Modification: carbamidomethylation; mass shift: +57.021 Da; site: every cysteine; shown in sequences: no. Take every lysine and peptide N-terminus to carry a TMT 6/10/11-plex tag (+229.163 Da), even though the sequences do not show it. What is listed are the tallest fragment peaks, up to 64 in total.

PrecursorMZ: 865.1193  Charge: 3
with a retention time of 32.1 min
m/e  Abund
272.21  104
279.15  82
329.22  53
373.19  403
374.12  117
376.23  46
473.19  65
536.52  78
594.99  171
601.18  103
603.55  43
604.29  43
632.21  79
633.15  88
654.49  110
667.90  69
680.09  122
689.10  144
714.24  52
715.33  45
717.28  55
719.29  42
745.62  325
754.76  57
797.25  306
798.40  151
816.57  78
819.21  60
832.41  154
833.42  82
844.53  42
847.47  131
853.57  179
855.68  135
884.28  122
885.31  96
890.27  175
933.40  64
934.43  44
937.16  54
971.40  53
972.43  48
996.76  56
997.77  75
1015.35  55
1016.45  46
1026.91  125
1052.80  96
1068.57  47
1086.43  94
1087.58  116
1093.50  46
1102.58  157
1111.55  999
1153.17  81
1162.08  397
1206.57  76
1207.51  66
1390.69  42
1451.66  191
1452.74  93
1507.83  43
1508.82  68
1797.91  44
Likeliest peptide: SSEVSLTSSVTSLDSSPVDLTPR (almost certain)
Modifications: only the fixed ones
Formula: C106[13C]4H186N27[15N]O43
Theoretical neutral mass: 2592.3333 Da
Precursor error: +1.1 ppm
Precursor neutral mass: 2592.336 Da
Annotated peaks:
1111.55	b20 2+
373.19	y3
1162.08	b21 2+
745.62	b13-H2O 2+
797.25	y7
890.27	b16-H2O 2+ or b16-NH3 2+
832.41	b6
798.40	y7 iso1
689.10	b12-H2O 2+
855.68	b15 2+
884.28	y8
374.12	y3 iso1
654.49	b11 2+
272.21	y2
601.18	y5
1086.43	y10
833.42	b6 iso1
632.21	b4
1206.57	b10
1207.51	b10 iso1
933.40	b7
971.40	y9
1068.57	y10-H2O
376.23	a2
934.43	b7 iso1
1507.83	b13
719.29	b5

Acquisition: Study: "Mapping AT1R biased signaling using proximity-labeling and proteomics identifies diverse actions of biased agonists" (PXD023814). This one is from Homo sapiens. Sample conditions: material: cells (streptavidin-enriched proximity-labeled proteins); genotype: doxycycline-inducible AT1R-APEX overexpression; extract: biotin-streptavidin enrichment; method: TMT multiplexed labeling, Orbitrap. Protease: trypsin. The fragmentation method was CID. MS2 resolution: low (0.5 m/z tolerance).